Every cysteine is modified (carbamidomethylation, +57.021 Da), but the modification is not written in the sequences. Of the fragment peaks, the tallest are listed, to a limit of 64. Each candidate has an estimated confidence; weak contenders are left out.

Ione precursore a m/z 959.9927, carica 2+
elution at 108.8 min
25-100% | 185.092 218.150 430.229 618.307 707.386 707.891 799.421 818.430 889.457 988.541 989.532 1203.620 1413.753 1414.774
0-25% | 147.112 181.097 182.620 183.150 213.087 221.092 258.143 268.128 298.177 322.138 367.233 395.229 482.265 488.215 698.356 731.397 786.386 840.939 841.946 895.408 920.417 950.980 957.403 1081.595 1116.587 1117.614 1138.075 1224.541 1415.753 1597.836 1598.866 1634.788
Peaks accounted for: 147.11: y1 +K; 218.15: y2 +A; 430.23: y4 +PD; 618.31: y6 +ST; 731.40: y7 +I; 818.43: y8 +S; 889.46: y9 +A; 988.54: y10 +V; 1116.59: y11 +Q; 1203.62: y12 +S; 1413.75: y14 +PL; 707.39: y14(2+); 1597.84: y16 +PS; 799.42: y16(2+); 221.09: b2 +YG; 322.14: b3 +T; 840.94: y17-H2O(2+); 488.22: b5-H2O; 698.36: b7-H2O; 950.98: precursor-H2O(2+); 185.09: internal-PS; 213.09: internal-PD; 258.14: internal-VAS; 298.18: internal-SPL; 395.23: internal-PSPL; 707.89: y14(2+) iso1
Suggested sequence: YGTPSPLSQVASISTPDAK
Probability: 99%
Modifications: none; Chemical formula: C84H135N21O30; Error: +1.3 ppm; Explained intensity: 76%; Protein: Ribosome-recycling factor (frr, P61302); Neutral mass: 1917.971 Da; Cleavage: one end was not made by the enzyme; Order not shown by the fragments: Y1-G2, P4-S5, P6-L7, S14-T15, P16-D17

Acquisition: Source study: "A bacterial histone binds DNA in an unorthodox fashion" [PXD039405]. The sample: organism: Bdellovibrio bacteriovorus; material: cells; extract: whole cell extract; method: Q Exactive, HCD, 120 min gradient. The proteins were cleaved with trypsin. Frag. method: HCD.